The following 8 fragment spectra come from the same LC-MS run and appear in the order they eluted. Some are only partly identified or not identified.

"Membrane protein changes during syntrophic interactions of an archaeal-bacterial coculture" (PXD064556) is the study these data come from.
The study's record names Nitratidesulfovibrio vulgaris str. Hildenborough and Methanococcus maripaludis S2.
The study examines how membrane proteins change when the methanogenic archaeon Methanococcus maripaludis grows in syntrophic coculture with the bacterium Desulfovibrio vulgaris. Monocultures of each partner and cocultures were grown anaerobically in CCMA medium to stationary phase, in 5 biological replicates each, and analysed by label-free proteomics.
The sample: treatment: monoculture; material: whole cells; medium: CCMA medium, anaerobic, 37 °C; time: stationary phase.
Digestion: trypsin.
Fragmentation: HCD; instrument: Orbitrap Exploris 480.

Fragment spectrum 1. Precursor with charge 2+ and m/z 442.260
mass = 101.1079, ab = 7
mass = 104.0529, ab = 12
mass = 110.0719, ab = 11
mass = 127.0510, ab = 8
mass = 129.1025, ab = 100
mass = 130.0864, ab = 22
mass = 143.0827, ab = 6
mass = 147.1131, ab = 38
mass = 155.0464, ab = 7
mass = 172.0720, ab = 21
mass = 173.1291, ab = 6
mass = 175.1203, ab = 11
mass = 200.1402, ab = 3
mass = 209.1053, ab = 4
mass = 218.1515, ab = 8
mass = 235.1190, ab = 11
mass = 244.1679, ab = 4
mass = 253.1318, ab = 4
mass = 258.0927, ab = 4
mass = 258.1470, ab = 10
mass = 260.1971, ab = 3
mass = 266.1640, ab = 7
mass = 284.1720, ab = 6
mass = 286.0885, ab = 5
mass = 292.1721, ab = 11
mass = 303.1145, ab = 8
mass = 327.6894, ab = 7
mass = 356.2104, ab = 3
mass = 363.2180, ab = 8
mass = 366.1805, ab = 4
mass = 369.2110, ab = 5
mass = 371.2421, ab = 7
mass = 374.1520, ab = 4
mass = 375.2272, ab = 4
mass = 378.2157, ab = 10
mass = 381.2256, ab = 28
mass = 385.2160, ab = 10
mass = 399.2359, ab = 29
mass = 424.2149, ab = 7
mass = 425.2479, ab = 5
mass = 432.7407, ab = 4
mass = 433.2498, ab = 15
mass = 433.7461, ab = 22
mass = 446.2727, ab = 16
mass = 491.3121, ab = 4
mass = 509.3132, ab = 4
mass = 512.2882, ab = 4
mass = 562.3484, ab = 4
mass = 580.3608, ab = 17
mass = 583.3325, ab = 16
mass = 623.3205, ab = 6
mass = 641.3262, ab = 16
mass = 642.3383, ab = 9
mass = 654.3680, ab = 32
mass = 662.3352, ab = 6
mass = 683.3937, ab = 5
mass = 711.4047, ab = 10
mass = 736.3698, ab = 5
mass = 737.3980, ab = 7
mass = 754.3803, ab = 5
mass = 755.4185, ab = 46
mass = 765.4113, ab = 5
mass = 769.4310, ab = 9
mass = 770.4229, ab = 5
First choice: KTAHSAIR
Posterior probability: 0.85
PTMs: none | Explained intensity: 29% | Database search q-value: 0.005 | Residues the ladder does not order: S5-I7
Labelled peaks: 755.4185 y7, 654.3680 y6, 433.7461 prec-NH3^2, 446.2727 y4, 583.3325 y5, 433.2498 prec-H2O^2, 110.0719 imm H, 175.1203 y1, 292.1721 y5^2, 378.2157 y7^2, 737.3980 y7-H2O, 327.6894 y6^2, 101.1079 a1, 369.2110 y7-H2O^2

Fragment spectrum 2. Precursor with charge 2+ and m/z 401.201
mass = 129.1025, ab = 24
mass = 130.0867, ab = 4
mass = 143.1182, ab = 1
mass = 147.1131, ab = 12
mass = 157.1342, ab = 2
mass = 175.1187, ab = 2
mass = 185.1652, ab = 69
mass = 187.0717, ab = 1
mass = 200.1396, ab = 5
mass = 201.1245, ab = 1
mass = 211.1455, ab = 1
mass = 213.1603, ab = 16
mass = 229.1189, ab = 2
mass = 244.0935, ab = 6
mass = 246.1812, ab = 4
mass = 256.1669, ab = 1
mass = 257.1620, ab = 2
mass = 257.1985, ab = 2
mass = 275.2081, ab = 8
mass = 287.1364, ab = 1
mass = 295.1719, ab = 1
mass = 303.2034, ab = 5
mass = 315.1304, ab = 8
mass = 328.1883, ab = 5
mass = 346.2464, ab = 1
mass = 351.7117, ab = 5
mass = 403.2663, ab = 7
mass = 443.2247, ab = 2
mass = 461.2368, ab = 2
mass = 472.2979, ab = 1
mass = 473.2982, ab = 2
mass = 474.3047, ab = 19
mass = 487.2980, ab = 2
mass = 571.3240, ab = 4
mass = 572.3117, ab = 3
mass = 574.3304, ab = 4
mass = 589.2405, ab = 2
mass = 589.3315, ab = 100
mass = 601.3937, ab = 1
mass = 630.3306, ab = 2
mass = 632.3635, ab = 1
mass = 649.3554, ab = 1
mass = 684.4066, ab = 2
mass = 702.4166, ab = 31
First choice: unknown

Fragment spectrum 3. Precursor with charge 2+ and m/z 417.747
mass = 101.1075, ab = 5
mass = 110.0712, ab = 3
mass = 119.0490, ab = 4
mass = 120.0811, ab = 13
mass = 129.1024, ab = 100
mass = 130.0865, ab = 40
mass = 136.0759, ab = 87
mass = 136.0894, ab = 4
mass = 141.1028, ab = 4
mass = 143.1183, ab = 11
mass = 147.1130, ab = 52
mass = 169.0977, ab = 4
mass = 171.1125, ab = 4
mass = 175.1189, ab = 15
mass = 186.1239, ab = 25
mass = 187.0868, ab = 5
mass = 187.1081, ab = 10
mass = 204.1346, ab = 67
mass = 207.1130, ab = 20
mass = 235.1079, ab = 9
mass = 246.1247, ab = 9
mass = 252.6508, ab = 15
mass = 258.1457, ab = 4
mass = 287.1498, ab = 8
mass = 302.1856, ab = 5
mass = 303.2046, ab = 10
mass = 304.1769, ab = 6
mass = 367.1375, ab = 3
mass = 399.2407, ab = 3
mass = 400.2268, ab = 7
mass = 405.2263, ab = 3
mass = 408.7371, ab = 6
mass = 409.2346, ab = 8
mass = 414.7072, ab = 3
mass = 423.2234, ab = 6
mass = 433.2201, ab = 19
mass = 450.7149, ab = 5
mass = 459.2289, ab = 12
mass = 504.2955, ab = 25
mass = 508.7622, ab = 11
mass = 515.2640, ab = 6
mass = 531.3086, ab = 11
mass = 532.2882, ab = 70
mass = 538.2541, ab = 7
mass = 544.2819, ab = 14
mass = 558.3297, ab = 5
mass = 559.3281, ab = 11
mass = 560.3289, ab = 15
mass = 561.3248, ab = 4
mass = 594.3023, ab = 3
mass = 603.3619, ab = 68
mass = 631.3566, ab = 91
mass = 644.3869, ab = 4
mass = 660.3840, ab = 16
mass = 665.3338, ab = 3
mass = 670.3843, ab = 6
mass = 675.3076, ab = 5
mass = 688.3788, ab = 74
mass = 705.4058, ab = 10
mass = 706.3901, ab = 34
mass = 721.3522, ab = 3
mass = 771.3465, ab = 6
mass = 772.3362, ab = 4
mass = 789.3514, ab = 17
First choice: FREVVGK
Posterior probability: 0.80
Labelled peaks: 129.1024 y1-H2O, 631.3566 b5, 688.3788 b6, 532.2882 b4, 603.3619 a5, 204.1346 y2, 147.1130 y1, 130.0865 y1-NH3, 186.1239 y2-H2O, 504.2955 a4, 433.2201 b3, 660.3840 a6, 120.0811 imm F, 303.2046 y3, 187.1081 y2-NH3, 287.1498 b2-NH3, 409.2346 prec-NH3^2, 670.3843 y6-NH3, 515.2640 b4-NH3, 304.1769 b2, 408.7371 prec-H2O^2, 101.1075 imm K, 405.2263 a3
Likely interfering peptide: YAVKNHDFEK [z=3] - 235.1079 b2, 423.2234 y3, 538.2541 y4, 675.3076 y5, 789.3514 y6

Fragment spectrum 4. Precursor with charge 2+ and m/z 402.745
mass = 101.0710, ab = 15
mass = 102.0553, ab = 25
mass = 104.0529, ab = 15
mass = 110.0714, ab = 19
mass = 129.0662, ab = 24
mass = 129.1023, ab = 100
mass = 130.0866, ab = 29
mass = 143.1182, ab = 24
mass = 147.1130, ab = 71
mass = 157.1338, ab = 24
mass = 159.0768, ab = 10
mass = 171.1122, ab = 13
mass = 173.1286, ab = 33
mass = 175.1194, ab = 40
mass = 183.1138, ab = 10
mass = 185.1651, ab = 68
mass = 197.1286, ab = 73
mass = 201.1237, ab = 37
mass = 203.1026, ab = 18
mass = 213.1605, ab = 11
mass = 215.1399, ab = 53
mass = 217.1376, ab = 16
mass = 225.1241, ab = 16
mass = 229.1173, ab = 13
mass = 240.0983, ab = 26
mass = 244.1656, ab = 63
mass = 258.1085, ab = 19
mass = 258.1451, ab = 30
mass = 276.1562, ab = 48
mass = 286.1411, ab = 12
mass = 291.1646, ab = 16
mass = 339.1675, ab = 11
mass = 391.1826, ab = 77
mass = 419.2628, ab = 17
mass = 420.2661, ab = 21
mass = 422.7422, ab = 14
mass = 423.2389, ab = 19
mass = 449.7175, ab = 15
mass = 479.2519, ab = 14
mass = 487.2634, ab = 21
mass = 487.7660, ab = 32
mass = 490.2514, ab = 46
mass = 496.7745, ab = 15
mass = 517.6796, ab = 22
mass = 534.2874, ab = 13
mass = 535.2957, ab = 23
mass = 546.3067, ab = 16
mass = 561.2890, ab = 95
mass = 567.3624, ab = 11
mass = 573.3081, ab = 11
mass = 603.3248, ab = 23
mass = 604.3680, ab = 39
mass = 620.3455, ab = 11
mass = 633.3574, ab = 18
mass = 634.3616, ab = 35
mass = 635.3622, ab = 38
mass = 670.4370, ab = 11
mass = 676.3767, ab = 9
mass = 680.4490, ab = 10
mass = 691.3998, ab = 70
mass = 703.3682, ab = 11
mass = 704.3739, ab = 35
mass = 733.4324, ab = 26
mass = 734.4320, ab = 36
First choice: not identified

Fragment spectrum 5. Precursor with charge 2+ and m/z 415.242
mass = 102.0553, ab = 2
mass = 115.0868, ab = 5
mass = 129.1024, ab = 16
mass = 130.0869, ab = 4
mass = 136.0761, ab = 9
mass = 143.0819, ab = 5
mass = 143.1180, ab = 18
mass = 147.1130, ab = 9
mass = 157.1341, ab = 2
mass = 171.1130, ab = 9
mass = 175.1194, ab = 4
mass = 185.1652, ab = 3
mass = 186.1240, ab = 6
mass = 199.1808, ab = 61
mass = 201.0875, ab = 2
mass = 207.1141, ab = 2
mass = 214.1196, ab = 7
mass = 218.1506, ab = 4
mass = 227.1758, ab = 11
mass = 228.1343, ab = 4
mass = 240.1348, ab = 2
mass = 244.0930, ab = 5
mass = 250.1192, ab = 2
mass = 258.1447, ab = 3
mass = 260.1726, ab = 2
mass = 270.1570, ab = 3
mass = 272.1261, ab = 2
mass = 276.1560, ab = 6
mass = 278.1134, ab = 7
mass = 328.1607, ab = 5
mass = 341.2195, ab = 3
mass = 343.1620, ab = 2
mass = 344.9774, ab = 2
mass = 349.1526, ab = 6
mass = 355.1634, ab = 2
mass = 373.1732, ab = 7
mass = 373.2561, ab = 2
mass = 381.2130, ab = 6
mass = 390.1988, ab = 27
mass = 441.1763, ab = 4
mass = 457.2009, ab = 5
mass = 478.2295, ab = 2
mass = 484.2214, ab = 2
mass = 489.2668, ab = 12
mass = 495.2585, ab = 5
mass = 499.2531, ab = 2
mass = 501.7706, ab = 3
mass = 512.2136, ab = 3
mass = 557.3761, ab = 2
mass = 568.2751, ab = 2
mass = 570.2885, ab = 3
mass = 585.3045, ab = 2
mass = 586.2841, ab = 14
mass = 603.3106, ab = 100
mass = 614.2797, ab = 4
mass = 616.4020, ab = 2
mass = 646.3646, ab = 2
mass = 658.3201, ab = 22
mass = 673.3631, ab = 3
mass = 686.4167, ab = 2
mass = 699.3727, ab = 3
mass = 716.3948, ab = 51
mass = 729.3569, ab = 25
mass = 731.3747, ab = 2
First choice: IINVNEK
Posterior probability: 0.98
PTMs: none | Explained intensity: 66% | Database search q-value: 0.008 | Residues the ladder does not order: none
Labelled peaks: 603.3106 y5, 199.1808 a2, 716.3948 y6, 390.1988 y3, 129.1024 y1-H2O, 586.2841 y5-NH3, 489.2668 y4, 227.1758 b2, 147.1130 y1, 214.1196 int(NV), 373.1732 y3-NH3, 276.1560 y2, 186.1240 int(NV-CO), 328.1607 int(NVN), 244.0930 int(NE), 228.1343 int(IN), 130.0869 y1-NH3, 258.1447 y2-H2O, 699.3727 y6-NH3, 341.2195 b3, 343.1620 int(VNE), 585.3045 y5-H2O, 102.0553 imm E

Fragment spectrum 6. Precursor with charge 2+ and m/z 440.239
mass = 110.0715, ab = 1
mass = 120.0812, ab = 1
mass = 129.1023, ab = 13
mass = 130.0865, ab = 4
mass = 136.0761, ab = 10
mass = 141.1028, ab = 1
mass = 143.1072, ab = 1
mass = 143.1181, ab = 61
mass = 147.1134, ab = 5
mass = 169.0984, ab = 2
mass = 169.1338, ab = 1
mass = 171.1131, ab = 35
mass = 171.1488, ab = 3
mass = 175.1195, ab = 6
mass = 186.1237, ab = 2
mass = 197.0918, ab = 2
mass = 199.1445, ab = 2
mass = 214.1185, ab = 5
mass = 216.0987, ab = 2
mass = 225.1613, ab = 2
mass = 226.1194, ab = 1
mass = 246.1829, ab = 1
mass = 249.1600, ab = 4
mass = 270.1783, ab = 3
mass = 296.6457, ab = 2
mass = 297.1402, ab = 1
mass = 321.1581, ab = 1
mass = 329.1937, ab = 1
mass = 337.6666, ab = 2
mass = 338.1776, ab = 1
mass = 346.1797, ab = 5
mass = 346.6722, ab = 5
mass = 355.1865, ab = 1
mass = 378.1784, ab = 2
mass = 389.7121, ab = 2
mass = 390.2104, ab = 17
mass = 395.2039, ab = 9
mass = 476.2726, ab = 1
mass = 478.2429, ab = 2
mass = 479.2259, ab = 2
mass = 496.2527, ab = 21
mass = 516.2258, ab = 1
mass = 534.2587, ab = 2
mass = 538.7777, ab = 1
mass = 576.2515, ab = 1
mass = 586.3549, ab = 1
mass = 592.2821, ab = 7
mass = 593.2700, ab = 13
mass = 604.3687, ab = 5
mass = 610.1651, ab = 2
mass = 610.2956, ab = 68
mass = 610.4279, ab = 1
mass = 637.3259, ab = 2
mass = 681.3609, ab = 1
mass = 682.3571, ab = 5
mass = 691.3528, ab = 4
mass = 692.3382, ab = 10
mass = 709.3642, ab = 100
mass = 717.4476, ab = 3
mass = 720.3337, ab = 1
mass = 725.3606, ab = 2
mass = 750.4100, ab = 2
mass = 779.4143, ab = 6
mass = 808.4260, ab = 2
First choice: not identified

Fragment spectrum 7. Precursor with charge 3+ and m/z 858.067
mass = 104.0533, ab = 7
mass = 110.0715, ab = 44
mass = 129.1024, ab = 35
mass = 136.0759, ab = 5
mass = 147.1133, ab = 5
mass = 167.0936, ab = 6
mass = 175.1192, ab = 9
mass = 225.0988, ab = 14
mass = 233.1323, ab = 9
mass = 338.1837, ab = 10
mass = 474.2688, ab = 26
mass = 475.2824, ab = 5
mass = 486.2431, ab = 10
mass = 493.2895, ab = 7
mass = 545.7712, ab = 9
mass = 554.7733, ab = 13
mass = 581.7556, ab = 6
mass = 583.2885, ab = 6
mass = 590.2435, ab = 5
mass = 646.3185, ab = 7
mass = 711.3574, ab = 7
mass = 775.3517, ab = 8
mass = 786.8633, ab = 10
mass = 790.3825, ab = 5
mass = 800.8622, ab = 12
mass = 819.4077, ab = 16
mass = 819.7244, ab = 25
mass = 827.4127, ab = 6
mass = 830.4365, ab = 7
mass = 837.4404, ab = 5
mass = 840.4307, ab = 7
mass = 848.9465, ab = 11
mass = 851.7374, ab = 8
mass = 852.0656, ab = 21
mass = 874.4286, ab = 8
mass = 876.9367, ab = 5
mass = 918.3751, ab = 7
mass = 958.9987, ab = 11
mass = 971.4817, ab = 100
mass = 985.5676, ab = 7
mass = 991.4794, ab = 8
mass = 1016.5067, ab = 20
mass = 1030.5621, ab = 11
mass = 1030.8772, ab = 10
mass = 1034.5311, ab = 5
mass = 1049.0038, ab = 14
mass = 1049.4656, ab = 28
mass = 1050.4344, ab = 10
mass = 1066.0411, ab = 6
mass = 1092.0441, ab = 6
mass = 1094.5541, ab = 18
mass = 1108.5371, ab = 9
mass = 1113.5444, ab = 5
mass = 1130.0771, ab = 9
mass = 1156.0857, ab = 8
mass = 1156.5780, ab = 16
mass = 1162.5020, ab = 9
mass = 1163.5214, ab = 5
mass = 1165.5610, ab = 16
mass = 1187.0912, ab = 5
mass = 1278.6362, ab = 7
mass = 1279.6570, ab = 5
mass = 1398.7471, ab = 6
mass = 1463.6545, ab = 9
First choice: DSGSKDNDVMLMLGHPVEGDIGER at M+1
Posterior probability: 0.90
PTMs: none | Explained intensity: 55% | Residues the ladder does not order: D1-S2, G3-K5, N7-D8, M10-L11, G19-D20, I21-E23
Labelled peaks: 971.4817 y9, 110.0715 imm H, 1049.4656 b20^2, 474.2688 y4, 852.0656 prec-NH3^3, 1165.5610 y11, 1049.0038 y19^2, 554.7733 y10^2, 800.8622 b15^2, 486.2431 y9^2, 1463.6545 b14, 175.1192 y1, 1108.5371 y10, 545.7712 y10-H2O^2, 1162.5020 b11, 851.7374 prec-H2O^3, 991.4794 y18^2, 874.4286 y8, 775.3517 y7, 918.3751 b9, 104.0533 imm M, 646.3185 y6, 1278.6362 y12, 581.7556 b11^2, 827.4127 y15^2, 583.2885 y11^2, 876.9367 y16^2, 590.2435 b6, 790.3825 y22^3

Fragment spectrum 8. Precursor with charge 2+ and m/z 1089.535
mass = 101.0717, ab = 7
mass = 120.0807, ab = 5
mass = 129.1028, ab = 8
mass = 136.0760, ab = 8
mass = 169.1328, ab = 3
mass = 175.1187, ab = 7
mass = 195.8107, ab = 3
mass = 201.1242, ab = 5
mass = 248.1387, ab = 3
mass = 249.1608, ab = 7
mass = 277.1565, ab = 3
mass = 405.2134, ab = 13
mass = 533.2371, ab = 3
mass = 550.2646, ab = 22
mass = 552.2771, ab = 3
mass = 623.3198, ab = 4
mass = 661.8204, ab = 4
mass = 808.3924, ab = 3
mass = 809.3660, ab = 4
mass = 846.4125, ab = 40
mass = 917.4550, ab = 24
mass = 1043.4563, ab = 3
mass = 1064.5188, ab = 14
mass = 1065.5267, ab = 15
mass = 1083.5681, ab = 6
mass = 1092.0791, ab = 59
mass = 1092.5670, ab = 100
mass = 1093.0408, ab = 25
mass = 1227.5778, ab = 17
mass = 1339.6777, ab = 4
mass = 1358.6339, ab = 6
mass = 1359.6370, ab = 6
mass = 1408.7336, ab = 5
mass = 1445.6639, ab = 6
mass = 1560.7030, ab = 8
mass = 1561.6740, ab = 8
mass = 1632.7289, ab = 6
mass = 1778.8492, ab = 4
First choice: no peptide assigned